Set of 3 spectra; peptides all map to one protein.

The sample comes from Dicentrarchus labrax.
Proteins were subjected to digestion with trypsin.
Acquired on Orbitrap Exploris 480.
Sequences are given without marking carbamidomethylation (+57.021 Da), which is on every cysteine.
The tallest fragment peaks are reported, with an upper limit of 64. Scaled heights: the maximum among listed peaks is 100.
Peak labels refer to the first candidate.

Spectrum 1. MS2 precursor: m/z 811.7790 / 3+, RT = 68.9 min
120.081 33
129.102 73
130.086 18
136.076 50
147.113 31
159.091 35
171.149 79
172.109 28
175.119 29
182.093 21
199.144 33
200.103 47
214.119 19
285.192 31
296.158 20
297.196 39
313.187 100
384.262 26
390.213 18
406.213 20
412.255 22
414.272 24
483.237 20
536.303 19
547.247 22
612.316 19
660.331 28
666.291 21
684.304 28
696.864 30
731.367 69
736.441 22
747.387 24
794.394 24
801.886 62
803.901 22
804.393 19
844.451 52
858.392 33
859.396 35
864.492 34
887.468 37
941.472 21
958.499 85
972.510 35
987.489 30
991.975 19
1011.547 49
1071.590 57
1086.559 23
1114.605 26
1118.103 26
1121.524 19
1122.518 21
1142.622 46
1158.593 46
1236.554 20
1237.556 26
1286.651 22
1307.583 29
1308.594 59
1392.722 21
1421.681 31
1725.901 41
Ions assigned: 175.119 (y1+), 547.247 (y4+), 660.331 (y5+), 731.367 (y6+), 844.451 (y7+), 972.510 (y8+), 1158.593 (y9+), 1286.651 (y10+), 1725.901 (y14+), 1011.547 (y17++), 1118.103 (y20++), 199.144 (b2+), 313.187 (b4+), 412.255 (b5+), 171.149 (a2+), 285.192 (a4+), 384.262 (a5+), 214.119 (internal-VGG), 159.091 (W immonium)
ID: VVGGVPAKPTQIQWQIALEENR [99%]

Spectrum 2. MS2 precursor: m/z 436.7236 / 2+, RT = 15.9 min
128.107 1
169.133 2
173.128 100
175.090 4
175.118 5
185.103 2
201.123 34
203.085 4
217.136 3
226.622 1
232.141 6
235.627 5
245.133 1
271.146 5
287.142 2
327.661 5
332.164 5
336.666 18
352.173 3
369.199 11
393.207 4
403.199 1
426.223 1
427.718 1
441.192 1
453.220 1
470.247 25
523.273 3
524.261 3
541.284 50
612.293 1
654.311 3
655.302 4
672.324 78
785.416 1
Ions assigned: 175.118 (y1+), 232.141 (y2+), 369.199 (y3+), 470.247 (y4+), 235.627 (y4++), 541.284 (y5+), 271.146 (y5++), 672.324 (y6+), 336.666 (y6++), 785.416 (y7+), 393.207 (y7++), 201.123 (b2+), 332.164 (b3+), 403.199 (b4+), 352.173 (y3-NH3+), 453.220 (y4-NH3+), 226.622 (y4-H2O++), 523.273 (y5-H2O+), 524.261 (y5-NH3+), 654.311 (y6-H2O+), 655.302 (y6-NH3+), 327.661 (y6-H2O++), 173.128 (a2+), 427.718 (precursor-H2O++), 175.090 (internal-MA-CO), 203.085 (internal-MA), 217.136 (internal-LM-CO), 245.133 (internal-LM), 441.192 (internal-MATH)
ID: SLMATHGR [99%]

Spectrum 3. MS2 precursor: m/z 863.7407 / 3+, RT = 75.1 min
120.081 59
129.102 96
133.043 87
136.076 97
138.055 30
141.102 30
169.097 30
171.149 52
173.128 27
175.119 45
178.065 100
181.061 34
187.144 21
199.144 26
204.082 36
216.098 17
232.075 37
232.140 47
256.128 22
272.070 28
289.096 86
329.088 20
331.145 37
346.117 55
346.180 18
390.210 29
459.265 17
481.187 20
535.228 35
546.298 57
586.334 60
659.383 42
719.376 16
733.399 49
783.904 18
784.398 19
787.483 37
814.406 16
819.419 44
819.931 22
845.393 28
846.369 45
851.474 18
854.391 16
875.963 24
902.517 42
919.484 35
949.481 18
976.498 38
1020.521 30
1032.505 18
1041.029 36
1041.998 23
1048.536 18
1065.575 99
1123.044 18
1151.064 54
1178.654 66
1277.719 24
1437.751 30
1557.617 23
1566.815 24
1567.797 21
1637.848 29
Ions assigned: 175.119 (y1+), 346.180 (y3+), 459.265 (y4+), 546.298 (y5+), 659.383 (y6+), 787.483 (y7+), 902.517 (y8+), 1065.575 (y9+), 1178.654 (y10+), 1277.719 (y11+), 1437.751 (y12+), 719.376 (y12++), 1566.815 (y13+), 783.904 (y13++), 1637.848 (y14+), 819.419 (y14++), 875.963 (y15++), 919.484 (y16++), 976.498 (y17++), 1041.029 (y18++), 1151.064 (y20++), 289.096 (b2+), 346.117 (b3+), 1048.536 (y9-NH3+), 1032.505 (y18-NH3++), 272.070 (b2-NH3+), 329.088 (b3-NH3+), 133.043 (a1+), 136.076 (Y immonium)
ID: CQGYENSLAECVIYDKISLGNR [99%]

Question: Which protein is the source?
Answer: trypsin (cfi, A0A8C4H1E1).

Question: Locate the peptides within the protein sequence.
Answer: SLMATHGR (209-216), CQGYENSLAECVIYDKISLGNR (227-248), VVGGVPAKPTQIQWQIALEENR (409-430).

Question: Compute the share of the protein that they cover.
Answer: covered=52; length=651 residues; coverage=8%